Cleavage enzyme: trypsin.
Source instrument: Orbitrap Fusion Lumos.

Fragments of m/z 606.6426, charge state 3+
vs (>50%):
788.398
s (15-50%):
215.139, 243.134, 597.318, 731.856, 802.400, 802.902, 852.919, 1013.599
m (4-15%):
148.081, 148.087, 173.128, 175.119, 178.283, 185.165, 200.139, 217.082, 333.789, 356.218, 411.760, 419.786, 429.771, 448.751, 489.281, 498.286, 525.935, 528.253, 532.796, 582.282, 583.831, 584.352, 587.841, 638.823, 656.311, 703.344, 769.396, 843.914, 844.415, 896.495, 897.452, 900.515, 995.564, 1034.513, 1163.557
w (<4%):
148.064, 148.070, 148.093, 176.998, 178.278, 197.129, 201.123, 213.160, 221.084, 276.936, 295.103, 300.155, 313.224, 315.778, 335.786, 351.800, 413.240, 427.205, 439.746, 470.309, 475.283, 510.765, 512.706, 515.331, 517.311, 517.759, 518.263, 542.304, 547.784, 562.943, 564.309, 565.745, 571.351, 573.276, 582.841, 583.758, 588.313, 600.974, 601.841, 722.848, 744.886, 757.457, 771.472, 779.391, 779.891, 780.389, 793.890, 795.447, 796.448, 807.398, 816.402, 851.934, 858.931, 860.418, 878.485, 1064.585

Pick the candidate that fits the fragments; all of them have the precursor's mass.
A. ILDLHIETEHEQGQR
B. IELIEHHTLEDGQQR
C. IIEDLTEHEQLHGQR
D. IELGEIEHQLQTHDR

Which one? D, IELGEIEHQLQTHDR. b and y ions matched: 2 for A, 6 for B, 4 for C and 18 for D.

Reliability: 99%
Matched peaks: y1 at 175.119; y3 at 427.205; y4 at 528.253; y5 at 656.311; y6 at 769.396; y7 at 897.452; y8 at 1034.513; y8++ at 517.759; y9 at 1163.557; y9++ at 582.282; y10++ at 638.823; y11++ at 703.344; y12++ at 731.856; y13++ at 788.398; y13+++ at 525.935; y14++ at 852.919; b2 at 243.134; b3 at 356.218; b4 at 413.240; y9-H2O++ at 573.276; y12-H2O++ at 722.848; y13-H2O++ at 779.391; y13-NH3++ at 779.891; y14-H2O++ at 843.914; a2 at 215.139; internal-ELG at 300.155; y8++ isotope at 518.263; y13-NH3++ isotope at 780.389; y14-H2O++ isotope at 844.415